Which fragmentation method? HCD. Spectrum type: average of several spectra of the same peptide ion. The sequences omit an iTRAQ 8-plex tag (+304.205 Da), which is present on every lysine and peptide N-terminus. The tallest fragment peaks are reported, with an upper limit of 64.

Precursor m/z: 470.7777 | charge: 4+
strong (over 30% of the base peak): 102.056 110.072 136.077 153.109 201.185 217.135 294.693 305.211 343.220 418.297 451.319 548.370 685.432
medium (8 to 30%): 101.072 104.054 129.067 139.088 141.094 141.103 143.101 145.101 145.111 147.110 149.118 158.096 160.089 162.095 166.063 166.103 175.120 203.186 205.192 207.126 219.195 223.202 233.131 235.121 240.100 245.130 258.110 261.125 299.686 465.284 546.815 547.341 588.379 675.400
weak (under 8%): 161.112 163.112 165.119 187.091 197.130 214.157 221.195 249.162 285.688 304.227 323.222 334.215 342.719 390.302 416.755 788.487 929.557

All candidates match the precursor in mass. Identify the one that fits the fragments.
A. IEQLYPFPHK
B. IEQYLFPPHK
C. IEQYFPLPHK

Option: A; peptide: IEQLYPFPHK. Matching the b and y ions to the spectrum gives 13 for A, 10 for B and 8 for C.

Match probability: 0.99
Peak identities:
101.072	immonium Q
102.056	immonium E
110.072	immonium H
136.077	immonium Y
207.126	int. PH-CO
217.135	int. PF-CO
233.131	int. YP-CO
235.121	int. PH
240.100	int. EQ-H2O
245.130	int. PF
258.110	int. EQ
261.125	int. YP
294.693	y2++
305.211	cleaved tag
343.220	y3++
390.302	a1+
416.755	y4++
418.297	b1+
451.319	y1+
465.284	y5++
546.815	y6++
547.341	b2+
588.379	y2+
675.400	b3+
685.432	y3+
788.487	b4+
929.557	y5+